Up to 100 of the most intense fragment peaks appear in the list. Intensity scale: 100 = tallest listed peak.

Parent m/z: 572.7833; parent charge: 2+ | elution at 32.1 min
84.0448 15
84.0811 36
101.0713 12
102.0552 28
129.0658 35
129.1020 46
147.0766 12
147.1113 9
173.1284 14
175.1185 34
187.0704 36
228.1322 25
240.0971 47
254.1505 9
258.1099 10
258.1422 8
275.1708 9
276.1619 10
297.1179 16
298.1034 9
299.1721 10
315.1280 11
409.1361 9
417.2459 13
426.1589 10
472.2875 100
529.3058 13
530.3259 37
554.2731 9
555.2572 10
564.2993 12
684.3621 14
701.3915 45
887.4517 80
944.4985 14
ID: EQGEQTPVTR, very high, 99%
Modifications: none
Formula: C46H77N15O19
Share of listed intensity explained: 59%
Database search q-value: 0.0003
Stretches of unproven order: E1-Q2, Q5-T6, P7-V8
Peaks accounted for:
- y1, 175.1185
- y2, 276.1619
- y4, 472.2875
- y6, 701.3915
- y8, 887.4517
- b2, 258.1099
- b3, 315.1280
- y6-17, 684.3621
- b2-18, 240.0971
- b3-18, 297.1179
- b3-17, 298.1034
- b4-18, 426.1589
- a1, 102.0552
- int GE, 187.0704
- imm E-18, 84.0448
- imm Q, 101.0713

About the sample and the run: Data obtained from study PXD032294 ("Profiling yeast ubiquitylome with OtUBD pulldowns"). Derived from Saccharomyces cerevisiae. Conditions of this sample: material: whole cell lysate, affinity pulldown eluate; medium: YPD; time: mid-exponential phase. The digesting enzyme was trypsin. Instrument = Q Exactive.